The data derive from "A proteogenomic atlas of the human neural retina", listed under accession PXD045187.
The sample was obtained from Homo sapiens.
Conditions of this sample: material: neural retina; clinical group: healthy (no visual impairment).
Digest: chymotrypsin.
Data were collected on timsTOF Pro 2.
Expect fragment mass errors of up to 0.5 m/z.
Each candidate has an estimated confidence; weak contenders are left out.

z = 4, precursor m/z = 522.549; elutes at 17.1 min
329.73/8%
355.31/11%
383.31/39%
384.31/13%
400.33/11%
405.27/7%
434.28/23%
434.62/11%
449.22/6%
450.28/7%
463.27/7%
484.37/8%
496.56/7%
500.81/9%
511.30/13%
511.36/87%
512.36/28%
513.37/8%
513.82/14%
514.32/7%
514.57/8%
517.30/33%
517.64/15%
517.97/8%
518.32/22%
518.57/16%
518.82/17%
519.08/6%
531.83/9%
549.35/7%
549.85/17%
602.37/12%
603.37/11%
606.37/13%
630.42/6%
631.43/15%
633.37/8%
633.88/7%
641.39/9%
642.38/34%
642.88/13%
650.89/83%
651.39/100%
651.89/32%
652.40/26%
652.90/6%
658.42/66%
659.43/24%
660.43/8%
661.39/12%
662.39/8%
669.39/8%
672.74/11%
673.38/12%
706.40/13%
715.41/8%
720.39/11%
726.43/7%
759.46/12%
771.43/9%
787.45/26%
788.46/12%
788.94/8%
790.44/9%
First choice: RLIQFEPQKVKEKMKNA, probability 99%
Modifications: none; Theoretical neutral mass: 2086.1721 Da; Bonds covered: 7 of 16; From protein: Recoverin (RCVRN, P35243); Protein positions: 184-200; Protein's organism: Homo sapiens; Precursor neutral mass: 2086.167 Da
Fragment matches:
511.36: b4
650.89: y11^2
658.42: b5
383.31: b3
512.36: b4 13C
787.45: b6
659.43: b5 13C
384.31: b3 13C
602.37: y10^2
788.46: b6 13C
759.46: a6
355.31: a3
720.39: y6
641.39: b5-NH3
788.94: y13^2
329.73: b5^2
715.41: y12^2
463.27: y4
630.42: a5